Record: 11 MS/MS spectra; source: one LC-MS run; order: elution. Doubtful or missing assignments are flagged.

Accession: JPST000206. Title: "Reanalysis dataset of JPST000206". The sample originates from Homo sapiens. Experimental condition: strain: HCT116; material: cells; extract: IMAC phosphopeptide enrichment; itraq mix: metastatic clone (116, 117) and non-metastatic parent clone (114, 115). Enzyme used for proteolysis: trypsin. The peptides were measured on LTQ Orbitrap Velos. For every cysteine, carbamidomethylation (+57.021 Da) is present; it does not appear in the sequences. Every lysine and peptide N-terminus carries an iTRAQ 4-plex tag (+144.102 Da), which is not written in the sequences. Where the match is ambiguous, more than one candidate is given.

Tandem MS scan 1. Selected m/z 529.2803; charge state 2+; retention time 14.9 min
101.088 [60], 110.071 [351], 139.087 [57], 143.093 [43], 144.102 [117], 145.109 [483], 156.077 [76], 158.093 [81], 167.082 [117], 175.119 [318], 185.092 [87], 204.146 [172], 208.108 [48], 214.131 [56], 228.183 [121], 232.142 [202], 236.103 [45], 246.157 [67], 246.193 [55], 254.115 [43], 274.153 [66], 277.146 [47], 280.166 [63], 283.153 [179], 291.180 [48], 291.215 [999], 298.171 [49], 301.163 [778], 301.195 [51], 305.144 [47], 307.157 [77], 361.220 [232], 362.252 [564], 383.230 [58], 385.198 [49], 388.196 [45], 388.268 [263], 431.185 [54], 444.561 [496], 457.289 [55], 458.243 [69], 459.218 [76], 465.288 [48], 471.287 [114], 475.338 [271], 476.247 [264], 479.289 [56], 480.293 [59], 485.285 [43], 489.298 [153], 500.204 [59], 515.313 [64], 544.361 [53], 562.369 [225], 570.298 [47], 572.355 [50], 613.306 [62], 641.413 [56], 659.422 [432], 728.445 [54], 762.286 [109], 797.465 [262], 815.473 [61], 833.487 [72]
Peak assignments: 145.109 (tag ion); 167.082 (internal PS-H2O); 185.092 (internal PS); 204.146 (a1); 232.142 (b1); 291.215 (y1); 301.163 (b2-H3PO4); 362.252 (y2); 475.338 (y3); 480.293 (p-H3PO4(2+)); 544.361 (y4-H2O); 562.369 (y4); 641.413 (y5-H2O); 659.422 (y5); 728.445 (y6-H3PO4)
Leading candidate: SS(+79.97)PSLAK
ID confidence: confident
Modified residues: phosphorylation on S2 | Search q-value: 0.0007 | Organism: Homo sapiens

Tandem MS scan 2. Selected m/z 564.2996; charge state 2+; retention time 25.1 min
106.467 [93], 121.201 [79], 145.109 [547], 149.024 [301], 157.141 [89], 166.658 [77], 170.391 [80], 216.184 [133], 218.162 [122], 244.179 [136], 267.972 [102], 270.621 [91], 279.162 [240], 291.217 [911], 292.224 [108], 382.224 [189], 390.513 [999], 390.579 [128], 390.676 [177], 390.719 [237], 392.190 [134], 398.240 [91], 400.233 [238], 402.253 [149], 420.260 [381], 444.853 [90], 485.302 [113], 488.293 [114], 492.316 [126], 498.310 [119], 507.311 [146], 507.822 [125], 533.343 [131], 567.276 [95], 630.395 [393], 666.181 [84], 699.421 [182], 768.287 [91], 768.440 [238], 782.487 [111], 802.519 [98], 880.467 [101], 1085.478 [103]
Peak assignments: 145.109 (tag ion); 216.184 (a1); 244.179 (b1); 291.217 (y1); 400.233 (b3-H3PO4); 402.253 (y2-H2O); 420.260 (y2); 533.343 (y3); 630.395 (y4); 699.421 (y5-H3PO4)
Leading candidate: VSS(+79.97)PIEK
ID confidence: probable
Not ruled out: VS(+79.97)SPIEK [unlikely]
Modified residues: phosphorylation on S3 | Organism: Homo sapiens

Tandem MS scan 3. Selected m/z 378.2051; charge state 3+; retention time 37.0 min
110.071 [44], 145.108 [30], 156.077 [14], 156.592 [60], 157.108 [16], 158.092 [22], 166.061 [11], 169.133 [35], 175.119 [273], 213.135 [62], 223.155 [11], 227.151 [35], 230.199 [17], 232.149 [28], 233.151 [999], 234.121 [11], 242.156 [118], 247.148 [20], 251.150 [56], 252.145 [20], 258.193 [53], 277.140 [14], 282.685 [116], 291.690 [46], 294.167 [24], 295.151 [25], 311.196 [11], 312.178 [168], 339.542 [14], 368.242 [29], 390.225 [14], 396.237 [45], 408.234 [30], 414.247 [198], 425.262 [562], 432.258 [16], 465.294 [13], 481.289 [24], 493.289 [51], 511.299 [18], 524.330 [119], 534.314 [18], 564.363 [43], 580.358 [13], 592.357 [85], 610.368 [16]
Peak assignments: 110.071 (H immonium); 145.108 (tag ion); 156.592 (y2(2+)); 157.108 (y1-H2O); 158.092 (y1-NH3); 175.119 (y1); 213.135 (y3(2+)); 223.155 (internal LH-CO); 230.199 (a1); 251.150 (internal LH); 258.193 (b1); 294.167 (y2-H2O); 295.151 (y2-NH3); 311.196 (y5(2+)); 312.178 (y2); 408.234 (y3-NH3); 414.247 (b3-H3PO4); 425.262 (y3); 511.299 (b4-H3PO4); 524.330 (y4); 610.368 (b5-H3PO4)
Leading candidate: LSS(+79.97)PVLHR
ID confidence: likely
Not ruled out: LS(+79.97)SPVLHR [unlikely]
Organism: Homo sapiens

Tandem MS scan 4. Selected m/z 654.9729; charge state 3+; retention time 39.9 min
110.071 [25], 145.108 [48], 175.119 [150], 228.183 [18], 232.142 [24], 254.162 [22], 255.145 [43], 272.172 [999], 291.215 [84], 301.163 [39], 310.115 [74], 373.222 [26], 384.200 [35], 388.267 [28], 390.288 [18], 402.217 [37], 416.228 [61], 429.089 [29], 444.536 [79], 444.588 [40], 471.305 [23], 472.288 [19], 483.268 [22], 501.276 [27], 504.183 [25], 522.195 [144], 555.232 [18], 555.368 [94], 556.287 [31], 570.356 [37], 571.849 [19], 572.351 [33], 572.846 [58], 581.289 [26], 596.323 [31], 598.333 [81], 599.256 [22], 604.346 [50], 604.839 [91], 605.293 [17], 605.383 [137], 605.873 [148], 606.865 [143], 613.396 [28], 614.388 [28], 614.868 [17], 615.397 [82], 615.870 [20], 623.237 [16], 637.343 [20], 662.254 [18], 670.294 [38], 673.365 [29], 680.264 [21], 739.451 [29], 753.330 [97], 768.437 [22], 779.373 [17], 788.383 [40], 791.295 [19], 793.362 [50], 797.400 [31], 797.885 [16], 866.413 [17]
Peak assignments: 110.071 (H immonium); 145.108 (tag ion); 175.119 (y1); 232.142 (b1); 254.162 (y2-H2O); 255.145 (y2-NH3); 272.172 (y2); 301.163 (b2-H3PO4); 310.115 (internal DHG); 501.276 (b4-H3PO4); 522.195 (internal PDHGD); 599.256 (b4); 670.294 (b5); 673.365 (b6-H3PO4); 753.330 (b6-H2O); 793.362 (y7); 866.413 (b7-H2O)
Leading candidate: SS(+79.97)TVATLQGTPDHGDPR
ID confidence: likely
Not ruled out: SST(+79.97)VATLQGTPDHGDPR [unlikely]
Organism: Homo sapiens

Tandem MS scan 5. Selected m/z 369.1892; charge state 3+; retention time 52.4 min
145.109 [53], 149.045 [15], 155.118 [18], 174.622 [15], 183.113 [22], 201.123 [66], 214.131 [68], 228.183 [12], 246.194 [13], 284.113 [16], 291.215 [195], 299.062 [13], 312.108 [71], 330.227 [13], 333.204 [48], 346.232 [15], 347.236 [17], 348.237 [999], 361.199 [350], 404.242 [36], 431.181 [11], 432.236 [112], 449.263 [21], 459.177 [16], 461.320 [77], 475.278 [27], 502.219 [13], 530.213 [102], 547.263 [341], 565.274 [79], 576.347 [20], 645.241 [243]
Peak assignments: 145.109 (tag ion); 174.622 (y2(2+)); 284.113 (a1); 291.215 (y1); 312.108 (b1); 330.227 (y2-H2O); 348.237 (y2); 361.199 (b2-H3PO4); 431.181 (a2); 432.236 (b3-H3PO4); 459.177 (b2); 461.320 (y3); 502.219 (a3); 530.213 (b3); 547.263 (b4-H3PO4); 576.347 (y4); 645.241 (b4)
Leading candidate: S(+79.97)FADIGK
ID confidence: confident
Modified residues: phosphorylation on S1 | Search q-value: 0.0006

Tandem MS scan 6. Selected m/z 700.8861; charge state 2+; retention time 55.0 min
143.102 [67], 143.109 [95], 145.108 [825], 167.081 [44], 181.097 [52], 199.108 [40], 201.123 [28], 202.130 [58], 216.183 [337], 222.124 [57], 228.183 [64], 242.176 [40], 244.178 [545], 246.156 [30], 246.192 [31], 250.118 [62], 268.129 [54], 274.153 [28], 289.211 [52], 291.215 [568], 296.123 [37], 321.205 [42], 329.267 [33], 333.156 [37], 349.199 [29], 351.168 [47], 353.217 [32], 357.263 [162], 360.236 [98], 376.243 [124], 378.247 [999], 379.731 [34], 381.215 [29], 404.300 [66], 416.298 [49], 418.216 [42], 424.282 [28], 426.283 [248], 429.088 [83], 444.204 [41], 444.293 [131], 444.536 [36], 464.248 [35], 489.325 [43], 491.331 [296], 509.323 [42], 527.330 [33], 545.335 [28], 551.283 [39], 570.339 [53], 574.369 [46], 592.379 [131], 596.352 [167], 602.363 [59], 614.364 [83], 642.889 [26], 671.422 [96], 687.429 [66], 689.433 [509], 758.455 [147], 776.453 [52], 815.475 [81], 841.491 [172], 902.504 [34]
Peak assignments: 145.108 (tag ion); 181.097 (internal PT-H2O); 199.108 (internal PT); 201.123 (internal LS); 216.183 (a1); 244.178 (b1); 291.215 (y1); 329.267 (a2); 357.263 (b2); 360.236 (y2-H2O); 378.247 (y2); 379.731 (y6-H3PO4(2+)); 416.298 (a3); 426.283 (b3-H2O); 444.293 (b3); 491.331 (y3); 527.330 (b4-H2O); 574.369 (y4-H2O); 592.379 (y4); 614.364 (b5-H3PO4); 671.422 (y5-H2O); 689.433 (y5); 758.455 (y6-H3PO4)
Leading candidate: VLSTS(+79.97)PTISK
ID confidence: confident
Modified residues: phosphorylation on S5 | Organism: Homo sapiens

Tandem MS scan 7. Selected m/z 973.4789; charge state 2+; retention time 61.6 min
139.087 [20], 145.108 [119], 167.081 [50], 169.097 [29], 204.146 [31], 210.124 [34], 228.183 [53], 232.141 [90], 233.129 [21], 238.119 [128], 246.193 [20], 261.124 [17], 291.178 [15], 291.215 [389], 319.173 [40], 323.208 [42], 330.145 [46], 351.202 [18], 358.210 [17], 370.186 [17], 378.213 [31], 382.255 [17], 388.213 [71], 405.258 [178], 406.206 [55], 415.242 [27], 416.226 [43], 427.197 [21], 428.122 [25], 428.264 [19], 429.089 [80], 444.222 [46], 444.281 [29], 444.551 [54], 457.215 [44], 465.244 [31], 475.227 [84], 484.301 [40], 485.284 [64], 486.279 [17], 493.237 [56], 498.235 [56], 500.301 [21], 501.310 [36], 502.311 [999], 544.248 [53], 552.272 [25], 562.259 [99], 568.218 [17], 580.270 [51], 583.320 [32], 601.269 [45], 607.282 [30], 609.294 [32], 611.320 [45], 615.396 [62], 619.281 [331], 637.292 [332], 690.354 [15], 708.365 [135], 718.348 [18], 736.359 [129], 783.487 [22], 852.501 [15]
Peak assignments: 145.108 (tag ion); 169.097 (internal PA); 204.146 (a1); 232.141 (b1); 233.129 (internal PY-CO); 261.124 (internal PY); 291.178 (a2); 291.215 (y1); 319.173 (b2); 378.213 (a3); 405.258 (y2); 406.206 (b3); 428.122 (internal PYS(+79.97)); 465.244 (a4); 475.227 (b4-H2O); 484.301 (y3-H2O); 485.284 (y3-NH3); 493.237 (b4); 502.311 (y3); 552.272 (a5); 562.259 (b5-H2O); 580.270 (b5); 609.294 (a6); 615.396 (y4); 619.281 (b6-H2O); 637.292 (b6); 708.365 (a7); 718.348 (b7-H2O); 736.359 (b7); 783.487 (y6); 852.501 (y7-H3PO4)
Leading candidate: SSSSSGVPYS(+79.97)PAIPNK
ID confidence: probable
Modified residues: phosphorylation on S10 | Organism: Homo sapiens

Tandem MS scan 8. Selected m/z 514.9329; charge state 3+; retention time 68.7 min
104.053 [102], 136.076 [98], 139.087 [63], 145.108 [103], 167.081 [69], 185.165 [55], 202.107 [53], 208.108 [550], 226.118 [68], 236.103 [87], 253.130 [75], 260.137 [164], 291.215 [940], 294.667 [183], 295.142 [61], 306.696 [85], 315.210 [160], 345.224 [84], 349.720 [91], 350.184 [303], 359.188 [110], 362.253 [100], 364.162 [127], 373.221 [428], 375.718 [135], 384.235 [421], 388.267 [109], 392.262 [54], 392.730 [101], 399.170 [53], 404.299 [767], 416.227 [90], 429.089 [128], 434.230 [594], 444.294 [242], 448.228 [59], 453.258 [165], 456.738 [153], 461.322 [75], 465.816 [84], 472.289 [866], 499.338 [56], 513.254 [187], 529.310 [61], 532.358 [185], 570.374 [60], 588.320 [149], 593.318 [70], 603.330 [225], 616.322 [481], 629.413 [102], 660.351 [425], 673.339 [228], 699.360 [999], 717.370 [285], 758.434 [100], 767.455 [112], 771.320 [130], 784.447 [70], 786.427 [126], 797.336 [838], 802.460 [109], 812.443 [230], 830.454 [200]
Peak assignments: 104.053 (M immonium); 260.137 (b1); 291.215 (y1); 306.696 (y4-NH3(2+)); 315.210 (y4(2+)); 345.224 (a2); 349.720 (y5-H3PO4(2+)); 373.221 (b2); 404.299 (y2); 444.294 (a3); 472.289 (b3); 532.358 (y3); 603.330 (b4); 629.413 (y4); 660.351 (b5)
Leading candidate: DLVMGSS(+79.97)PQLK
ID confidence: probable
Modified residues: phosphorylation on S7 | Organism: Homo sapiens

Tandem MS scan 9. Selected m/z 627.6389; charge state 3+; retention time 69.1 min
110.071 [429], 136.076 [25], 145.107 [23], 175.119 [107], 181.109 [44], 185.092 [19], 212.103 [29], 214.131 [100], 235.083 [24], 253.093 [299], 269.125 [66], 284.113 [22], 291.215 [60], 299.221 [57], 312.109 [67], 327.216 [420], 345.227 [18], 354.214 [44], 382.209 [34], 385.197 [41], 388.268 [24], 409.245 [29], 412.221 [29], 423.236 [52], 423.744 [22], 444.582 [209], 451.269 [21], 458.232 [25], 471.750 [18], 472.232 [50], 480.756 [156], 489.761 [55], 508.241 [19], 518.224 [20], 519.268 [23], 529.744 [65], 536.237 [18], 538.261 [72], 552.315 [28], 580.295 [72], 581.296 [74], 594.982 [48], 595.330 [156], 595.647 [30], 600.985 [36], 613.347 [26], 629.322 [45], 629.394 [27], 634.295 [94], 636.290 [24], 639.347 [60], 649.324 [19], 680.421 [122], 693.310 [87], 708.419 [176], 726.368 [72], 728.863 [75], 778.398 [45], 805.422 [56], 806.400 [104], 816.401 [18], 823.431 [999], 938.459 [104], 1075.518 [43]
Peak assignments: 110.071 (H immonium); 136.076 (Y immonium); 175.119 (y1); 185.092 (internal PS); 212.103 (internal PN); 253.093 (internal HD); 269.125 (internal PNG); 284.113 (a1); 312.109 (b1); 327.216 (b2-H3PO4); 382.209 (internal IPNG); 412.221 (y7(2+)); 451.269 (y3); 472.232 (b7(2+)); 480.756 (b8-H3PO4(2+)); 519.268 (internal PNGLH); 529.744 (b8(2+)); 536.237 (internal PSSTY); 538.261 (y9(2+)); 552.315 (y4); 594.982 (p-H3PO4(3+)); 595.330 (b5-H3PO4); 634.295 (internal PNGLHD); 636.290 (b4); 639.347 (y5); 649.324 (internal PSSTYI); 693.310 (b5); 708.419 (b6-H3PO4); 728.863 (y13(2+)); 778.398 (a6); 805.422 (y7-H2O); 806.400 (b6); 823.431 (y7); 938.459 (y8); 1075.518 (y9)
Leading candidate: S(+79.97)IPNGLHDPSSTYIR
ID confidence: confident
Modified residues: phosphorylation on S1 | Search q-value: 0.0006 | Organism: Homo sapiens

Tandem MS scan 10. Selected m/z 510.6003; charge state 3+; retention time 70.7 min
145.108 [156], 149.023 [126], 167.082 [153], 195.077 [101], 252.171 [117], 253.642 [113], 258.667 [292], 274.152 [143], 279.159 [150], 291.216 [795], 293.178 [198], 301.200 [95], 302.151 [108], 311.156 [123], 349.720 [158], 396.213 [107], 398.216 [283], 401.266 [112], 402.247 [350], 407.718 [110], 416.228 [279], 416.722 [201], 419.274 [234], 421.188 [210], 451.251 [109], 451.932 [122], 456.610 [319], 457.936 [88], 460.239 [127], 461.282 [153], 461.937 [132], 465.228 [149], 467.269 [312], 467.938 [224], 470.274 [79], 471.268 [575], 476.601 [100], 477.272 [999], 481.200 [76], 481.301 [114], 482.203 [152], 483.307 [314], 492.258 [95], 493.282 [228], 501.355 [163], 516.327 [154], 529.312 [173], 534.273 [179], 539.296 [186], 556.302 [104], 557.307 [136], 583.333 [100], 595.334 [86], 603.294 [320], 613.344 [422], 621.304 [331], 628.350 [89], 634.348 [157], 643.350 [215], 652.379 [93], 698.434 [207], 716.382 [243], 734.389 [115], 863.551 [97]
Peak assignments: 145.108 (tag ion); 258.667 (y3(2+)); 274.152 (b1); 291.216 (y1); 293.178 (y4-H3PO4(2+)); 349.720 (y5-H3PO4(2+)); 401.266 (y2-H2O); 402.247 (y2-NH3); 419.274 (y2); 421.188 (b2); 470.274 (b3-CH4SO); 516.327 (y3); 534.273 (b3); 557.307 (b4-CH4SO); 603.294 (b4-H2O); 621.304 (b4); 698.434 (y5-H3PO4); 716.382 (b5-H2O); 734.389 (b5)
Leading candidate: EM(+15.99)ISLLS(+79.97)PQK
ID confidence: confident
Modified residues: oxidation on M2 and phosphorylation on S7 | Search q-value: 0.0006 | Organism: Homo sapiens

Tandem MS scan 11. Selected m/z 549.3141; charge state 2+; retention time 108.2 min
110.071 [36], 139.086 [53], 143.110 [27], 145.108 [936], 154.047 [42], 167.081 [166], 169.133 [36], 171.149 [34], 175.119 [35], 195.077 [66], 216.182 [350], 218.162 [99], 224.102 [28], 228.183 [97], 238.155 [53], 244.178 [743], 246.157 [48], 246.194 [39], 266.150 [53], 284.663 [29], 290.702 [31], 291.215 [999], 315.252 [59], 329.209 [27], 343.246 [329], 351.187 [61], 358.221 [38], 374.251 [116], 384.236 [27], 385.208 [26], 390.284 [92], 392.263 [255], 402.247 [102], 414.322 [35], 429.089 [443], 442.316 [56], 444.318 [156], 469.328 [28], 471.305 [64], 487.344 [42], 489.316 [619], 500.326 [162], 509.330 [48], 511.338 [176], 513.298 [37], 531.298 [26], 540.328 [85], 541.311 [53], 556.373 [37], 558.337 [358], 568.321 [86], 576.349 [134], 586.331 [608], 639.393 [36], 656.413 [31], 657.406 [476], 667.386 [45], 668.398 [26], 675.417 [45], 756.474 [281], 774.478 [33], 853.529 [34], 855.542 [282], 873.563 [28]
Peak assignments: 145.108 (tag ion); 216.182 (a1); 244.178 (b1); 291.215 (y1); 315.252 (a2); 329.209 (y5-H3PO4(2+)); 343.246 (b2); 374.251 (y2-H2O); 392.263 (y2); 414.322 (a3); 442.316 (b3); 471.305 (y3-H2O); 489.316 (y3); 500.326 (p-H3PO4(2+)); 511.338 (b4-H3PO4); 558.337 (y4-H3PO4); 657.406 (y5-H3PO4); 756.474 (y6-H3PO4)
Leading candidate: VVVS(+79.97)PTK
ID confidence: confident
Modified residues: phosphorylation on S4 | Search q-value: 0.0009 | Organism: Homo sapiens